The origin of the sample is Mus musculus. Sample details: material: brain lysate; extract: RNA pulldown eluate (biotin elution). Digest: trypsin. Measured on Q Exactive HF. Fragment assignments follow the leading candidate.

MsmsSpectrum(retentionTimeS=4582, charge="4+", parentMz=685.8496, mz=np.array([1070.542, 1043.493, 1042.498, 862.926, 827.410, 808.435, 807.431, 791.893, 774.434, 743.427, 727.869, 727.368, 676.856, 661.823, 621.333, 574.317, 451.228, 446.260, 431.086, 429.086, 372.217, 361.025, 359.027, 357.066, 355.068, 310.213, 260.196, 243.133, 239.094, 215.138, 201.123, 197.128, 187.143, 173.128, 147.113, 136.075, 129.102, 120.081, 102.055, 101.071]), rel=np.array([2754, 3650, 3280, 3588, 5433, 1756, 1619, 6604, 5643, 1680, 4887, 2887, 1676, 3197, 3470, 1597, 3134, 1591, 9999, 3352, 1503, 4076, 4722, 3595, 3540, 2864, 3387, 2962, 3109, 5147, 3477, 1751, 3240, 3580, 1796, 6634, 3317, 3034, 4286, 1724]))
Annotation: 101.07 -> imm Q, 102.06 -> imm E, 129.10 -> b2 2+, 147.11 -> y1, 260.20 -> y2, 446.26 -> y4, 574.32 -> y5, 661.82 -> b11-H2O 2+, 727.37 -> b12 2+, 727.87 -> b12 2+ 13C, 774.43 -> y7, 791.89 -> b13 2+, 827.41 -> b14 2+, 862.93 -> b15 2+, 1070.54 -> y10-NH3
Candidate peptides:
1) KKHELEMDLESLEAANQSLQADLK, high, 90%
Precursor mass error: -2.0 ppm | Cleavages seen: 10 of 23 | Residues the ladder does not order: H3-L12, N16-Q17, S18-L19, A21-D22